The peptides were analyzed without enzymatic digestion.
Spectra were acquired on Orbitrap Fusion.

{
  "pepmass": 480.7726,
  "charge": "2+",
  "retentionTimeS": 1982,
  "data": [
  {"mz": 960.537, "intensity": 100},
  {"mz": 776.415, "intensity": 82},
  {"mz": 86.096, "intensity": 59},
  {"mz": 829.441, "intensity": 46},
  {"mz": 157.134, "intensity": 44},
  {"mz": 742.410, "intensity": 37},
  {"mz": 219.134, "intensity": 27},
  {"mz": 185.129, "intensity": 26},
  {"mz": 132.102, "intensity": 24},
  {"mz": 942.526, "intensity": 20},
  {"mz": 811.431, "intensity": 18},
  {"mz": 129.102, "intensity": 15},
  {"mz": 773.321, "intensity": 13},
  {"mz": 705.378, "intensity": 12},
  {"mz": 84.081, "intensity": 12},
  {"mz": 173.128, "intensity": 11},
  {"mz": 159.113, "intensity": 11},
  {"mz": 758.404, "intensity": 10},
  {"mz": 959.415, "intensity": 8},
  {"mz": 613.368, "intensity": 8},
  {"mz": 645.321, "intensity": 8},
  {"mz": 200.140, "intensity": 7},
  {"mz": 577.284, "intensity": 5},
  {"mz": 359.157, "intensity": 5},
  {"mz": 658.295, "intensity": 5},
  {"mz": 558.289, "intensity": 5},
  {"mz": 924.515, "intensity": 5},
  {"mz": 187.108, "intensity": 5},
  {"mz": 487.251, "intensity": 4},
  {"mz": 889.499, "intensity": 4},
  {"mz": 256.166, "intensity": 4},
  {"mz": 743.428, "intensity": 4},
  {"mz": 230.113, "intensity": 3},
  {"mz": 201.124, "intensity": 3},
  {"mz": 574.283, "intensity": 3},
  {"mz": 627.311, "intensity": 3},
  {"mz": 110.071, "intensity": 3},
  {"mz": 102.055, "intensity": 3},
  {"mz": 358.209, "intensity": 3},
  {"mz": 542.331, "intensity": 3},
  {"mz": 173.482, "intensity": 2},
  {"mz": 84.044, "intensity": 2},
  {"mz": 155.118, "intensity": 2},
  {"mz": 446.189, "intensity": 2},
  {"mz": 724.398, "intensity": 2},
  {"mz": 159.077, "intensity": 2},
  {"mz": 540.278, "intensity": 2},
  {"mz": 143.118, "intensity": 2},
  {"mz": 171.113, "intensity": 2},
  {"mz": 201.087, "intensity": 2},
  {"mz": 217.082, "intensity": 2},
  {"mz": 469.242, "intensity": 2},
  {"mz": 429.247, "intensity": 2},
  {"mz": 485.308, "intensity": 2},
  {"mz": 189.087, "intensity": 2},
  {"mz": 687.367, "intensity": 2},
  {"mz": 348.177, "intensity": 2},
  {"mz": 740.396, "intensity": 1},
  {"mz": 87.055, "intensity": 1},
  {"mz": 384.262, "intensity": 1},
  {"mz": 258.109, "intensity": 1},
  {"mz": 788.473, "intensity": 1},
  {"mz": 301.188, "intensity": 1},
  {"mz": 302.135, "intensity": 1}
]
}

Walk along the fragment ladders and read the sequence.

With a charge of 2+, the precursor at m/z 480.7726 amounts to 959.531 Da as a neutral molecule.

y series from the C-terminal end, starting value H2O + H+ (19.018):
y1 132.102: +113.084 = L/I
y2 219.134: +87.032 = S
y3 348.177: +129.043 = E
y 577.284: +229.107 = maybe Q + T; order not shown
y 705.378: +128.094 = K
y 776.415: +71.037 = A
y 889.499: +113.084 = L/I
Delta (MH+ - last y): 71.04 = A

Take a proton (1.007) as the start and read the b series from the N-terminus:
b2 185.129: +184.122 = maybe A + L/I; order not shown
b3 256.166: +71.037 = A
b4 384.262: +128.096 = K
b5 485.308: +101.046 = T
b6 542.331: +57.023 = G
b7 613.368: +71.037 = A
b8 742.410: +129.042 = E
b9 829.441: +87.031 = S
What remains between the final b ion and the whole peptide (MH+, less water)? 113.09 = L/I

Answer: the peptide is ALAKTGAESI, with calculated mass 959.529 Da. The steps do not tell L from I, so the letters chosen there are not shown by the ladders.

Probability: 0.99
Assignments: {"y1": 132.10, "y2": 219.13, "y3": 348.18, "y6": 577.28, "y7": 705.38, "y8": 776.42, "y9": 889.50, "b2": 185.13, "b3": 256.17, "b4": 384.26, "b5": 485.31, "b6": 542.33, "b7": 613.37, "b8": 742.41, "b9": 829.44, "y2-H2O": 201.12, "y7-H2O": 687.37, "y8-H2O": 758.40, "b8-H2O": 724.40, "b9-H2O": 811.43, "a2": 157.13, "precursor": 960.54, "internal-TG": 159.08, "internal-ES-CO": 189.09, "internal-AK": 200.14, "internal-AE": 201.09, "internal-ES": 217.08, "internal-TGA": 230.11, "internal-GAE": 258.11, "internal-AKT": 301.19, "internal-AKTG": 358.21, "internal-TGAE": 359.16, "imm(E-H2O)": 84.04, "imm(K-NH3)": 84.08, "imm(L/I)": 86.10, "imm(E)": 102.06}